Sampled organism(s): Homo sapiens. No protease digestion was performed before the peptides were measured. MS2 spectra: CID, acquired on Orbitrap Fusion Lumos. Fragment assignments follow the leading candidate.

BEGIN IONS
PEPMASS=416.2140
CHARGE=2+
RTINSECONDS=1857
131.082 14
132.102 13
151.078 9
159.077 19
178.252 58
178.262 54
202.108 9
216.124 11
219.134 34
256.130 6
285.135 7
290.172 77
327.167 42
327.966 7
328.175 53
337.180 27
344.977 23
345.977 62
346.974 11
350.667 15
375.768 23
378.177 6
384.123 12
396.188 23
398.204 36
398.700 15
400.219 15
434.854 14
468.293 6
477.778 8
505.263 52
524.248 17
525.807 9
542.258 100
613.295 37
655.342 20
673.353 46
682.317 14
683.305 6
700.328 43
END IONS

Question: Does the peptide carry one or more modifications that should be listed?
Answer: No, nothing to report.

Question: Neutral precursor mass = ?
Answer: Neutral mass = 2 × (m/z − 1.00728) = 830.413 Da.

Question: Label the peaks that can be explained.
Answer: y1 (132.102), y2 (219.134), y3 (290.172), y5 (505.263), y7 (673.353), b2 (159.077), b3 (256.130), b4 (327.167), b6 (542.258), b7 (613.295), b8 (700.328), y4-H2O (400.219), y7-H2O (655.342), b5-H2O (396.188), b6-H2O (524.248), b8-H2O (682.317), b8-NH3 (683.305), a2 (131.082)

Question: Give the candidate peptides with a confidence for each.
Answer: SAPASQASL (almost certain, 99%)

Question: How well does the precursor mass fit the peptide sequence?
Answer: The theoretical value, m/z 416.2140, yields a relative error of +0.1 ppm.

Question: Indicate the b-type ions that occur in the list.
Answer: b2, b3, b4, b6, b7 and b8.